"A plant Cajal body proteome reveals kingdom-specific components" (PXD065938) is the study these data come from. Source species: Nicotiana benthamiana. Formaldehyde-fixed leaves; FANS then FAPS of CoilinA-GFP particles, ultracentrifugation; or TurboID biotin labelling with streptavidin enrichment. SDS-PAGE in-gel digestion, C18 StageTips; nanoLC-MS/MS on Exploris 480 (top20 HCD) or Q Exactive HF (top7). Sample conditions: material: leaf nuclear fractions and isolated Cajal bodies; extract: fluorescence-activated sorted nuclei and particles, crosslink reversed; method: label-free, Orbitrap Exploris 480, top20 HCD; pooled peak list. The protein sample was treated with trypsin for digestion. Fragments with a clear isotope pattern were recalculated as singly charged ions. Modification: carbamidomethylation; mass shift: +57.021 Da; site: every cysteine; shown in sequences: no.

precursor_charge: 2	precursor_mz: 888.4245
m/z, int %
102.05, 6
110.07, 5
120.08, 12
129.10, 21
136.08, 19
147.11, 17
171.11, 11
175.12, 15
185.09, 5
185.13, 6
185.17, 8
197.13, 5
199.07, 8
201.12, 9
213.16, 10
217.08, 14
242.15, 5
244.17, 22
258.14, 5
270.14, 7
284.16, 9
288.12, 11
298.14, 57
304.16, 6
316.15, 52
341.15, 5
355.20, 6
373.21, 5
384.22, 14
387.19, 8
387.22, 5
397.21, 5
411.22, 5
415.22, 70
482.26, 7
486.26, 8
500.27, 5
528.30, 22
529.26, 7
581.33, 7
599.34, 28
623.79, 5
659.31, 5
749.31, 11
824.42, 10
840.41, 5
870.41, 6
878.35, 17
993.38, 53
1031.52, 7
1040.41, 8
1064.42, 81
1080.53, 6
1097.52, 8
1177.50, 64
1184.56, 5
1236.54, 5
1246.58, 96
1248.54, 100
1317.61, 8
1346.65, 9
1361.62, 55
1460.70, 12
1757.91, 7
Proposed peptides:
1. DTVVIALADETCDEPK (almost certain)
Monoisotopic mass: 1774.8295 Da; Matched intensity: 68%; Measured neutral mass: 1774.834 Da
Identified fragments: [(102.05, "imm(E)"), (129.10, "y1-H2O"), (147.11, "y1"), (185.13, "IA internal"), (185.17, "VI-CO internal"), (199.07, "b2-H2O"), (201.12, "TV internal"), (213.16, "VI internal"), (217.08, "b2"), (244.17, "y2"), (298.14, "b3-H2O"), (316.15, "b3"), (355.20, "y3-H2O"), (373.21, "y3"), (387.22, "a4"), (397.21, "b4-H2O"), (415.22, "b4"), (528.30, "b5"), (581.33, "b6-H2O"), (599.34, "b6"), (749.31, "y6"), (878.35, "y7"), (993.38, "y8"), (1064.42, "y9"), (1177.50, "y10"), (1248.54, "y11"), (1361.62, "y12"), (1460.70, "y13")]